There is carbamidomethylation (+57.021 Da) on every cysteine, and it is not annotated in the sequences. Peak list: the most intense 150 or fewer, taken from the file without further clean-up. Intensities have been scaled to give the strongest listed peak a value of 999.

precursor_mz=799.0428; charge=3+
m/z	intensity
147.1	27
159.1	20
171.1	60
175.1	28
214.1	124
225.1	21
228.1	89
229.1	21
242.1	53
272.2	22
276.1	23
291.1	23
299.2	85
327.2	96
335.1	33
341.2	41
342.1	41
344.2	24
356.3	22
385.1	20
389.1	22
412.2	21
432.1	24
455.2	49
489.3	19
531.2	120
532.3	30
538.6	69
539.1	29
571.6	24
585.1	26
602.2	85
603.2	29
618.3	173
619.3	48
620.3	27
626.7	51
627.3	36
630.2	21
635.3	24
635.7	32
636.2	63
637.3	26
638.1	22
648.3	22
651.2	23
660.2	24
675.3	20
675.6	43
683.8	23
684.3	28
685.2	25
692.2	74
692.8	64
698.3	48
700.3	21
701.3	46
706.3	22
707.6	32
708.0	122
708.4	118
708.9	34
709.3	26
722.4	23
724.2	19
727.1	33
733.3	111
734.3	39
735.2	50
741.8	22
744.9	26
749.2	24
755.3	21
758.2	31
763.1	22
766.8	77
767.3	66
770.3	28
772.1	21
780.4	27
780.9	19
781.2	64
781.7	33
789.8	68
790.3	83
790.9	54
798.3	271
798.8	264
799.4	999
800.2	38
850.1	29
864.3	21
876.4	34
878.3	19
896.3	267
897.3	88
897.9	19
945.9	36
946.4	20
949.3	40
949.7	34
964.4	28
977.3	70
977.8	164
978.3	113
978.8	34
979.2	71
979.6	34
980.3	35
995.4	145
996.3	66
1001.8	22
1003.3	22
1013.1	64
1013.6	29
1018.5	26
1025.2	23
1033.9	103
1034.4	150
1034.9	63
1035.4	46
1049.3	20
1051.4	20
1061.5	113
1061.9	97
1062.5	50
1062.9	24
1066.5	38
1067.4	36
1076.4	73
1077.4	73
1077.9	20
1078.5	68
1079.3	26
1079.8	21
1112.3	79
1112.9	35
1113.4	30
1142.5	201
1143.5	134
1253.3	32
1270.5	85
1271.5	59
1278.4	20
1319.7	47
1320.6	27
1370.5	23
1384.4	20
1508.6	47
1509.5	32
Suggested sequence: LQELNAHIVVSDPEDSTDCPR [90%]
Modified residues: only the fixed ones | Molecular formula: C99H159N29O38S | Calculated mass: 2394.1122 Da | Precursor mass error: -2.3 ppm | Bond coverage: 11 of 20 | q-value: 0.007 | Taxon: Mus musculus | Precursor neutral mass: 2394.107 Da | Order not shown by the fragments: L1-Q2, L4-A6, H7-V9, S11-D12, P13-D15, T17-D18
Explained peaks:
mz,ion
175.1,y1 +R
272.2,y2 +P
432.1,y3 +C
648.3,y5 +TD
735.2,y6 +S
1076.4,y9 +PED
1278.4,y11 +SD
864.3,y15^2+
1013.1,y18^2+ +LNA
1077.9,y19^2+ +E
242.1,b2 +LQ
1018.5,b9
1319.7,b12 +VSD
630.2,y5-H2O
225.1,b2-NH3
214.1,a2
1320.6,b12 M+1

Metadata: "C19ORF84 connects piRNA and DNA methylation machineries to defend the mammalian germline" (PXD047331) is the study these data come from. Sample from Mus musculus. Peptides were produced with trypsin as the protease. Spectra were recorded on Orbitrap Fusion Lumos using HCD fragmentation. Fragment masses are of low resolution, good to about 0.5 m/z.